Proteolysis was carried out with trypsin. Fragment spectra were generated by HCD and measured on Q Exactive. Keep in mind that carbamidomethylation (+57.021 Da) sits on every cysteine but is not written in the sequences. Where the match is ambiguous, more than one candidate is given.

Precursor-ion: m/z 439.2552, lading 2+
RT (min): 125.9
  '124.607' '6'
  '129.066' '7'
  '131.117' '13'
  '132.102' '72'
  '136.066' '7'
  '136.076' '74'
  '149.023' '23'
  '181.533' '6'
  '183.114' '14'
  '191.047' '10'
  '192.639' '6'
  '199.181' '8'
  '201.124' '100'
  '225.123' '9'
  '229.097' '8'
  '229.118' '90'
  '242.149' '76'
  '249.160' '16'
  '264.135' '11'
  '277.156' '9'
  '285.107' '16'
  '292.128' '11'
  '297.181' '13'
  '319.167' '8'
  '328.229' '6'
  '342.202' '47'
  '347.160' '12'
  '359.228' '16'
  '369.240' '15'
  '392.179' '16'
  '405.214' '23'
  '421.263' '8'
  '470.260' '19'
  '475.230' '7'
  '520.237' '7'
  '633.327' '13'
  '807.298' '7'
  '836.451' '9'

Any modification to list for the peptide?
Modifications to report: none.

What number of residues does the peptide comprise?
7 amino acid residues.

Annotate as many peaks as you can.
132.10 -> y1+, 229.12 -> b2+, 342.20 -> b3+, 470.26 -> b4+, 633.33 -> b5+, 201.12 -> a2+, 242.15 -> int(LQ), 249.16 -> int(YL-CO), 264.14 -> int(QY-CO), 277.16 -> int(YL), 292.13 -> int(QY), 405.21 -> int(LQY), 136.08 -> imm. Y

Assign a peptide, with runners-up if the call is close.
1) DLLQYLL	strong

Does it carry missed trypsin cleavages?
Count: 0.

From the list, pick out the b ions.
b2, b3, b4 and b5.

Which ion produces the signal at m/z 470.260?
Assignment for m/z 470.260: b4+, i.e. the first 4 residues (DLLQ), charge 1+.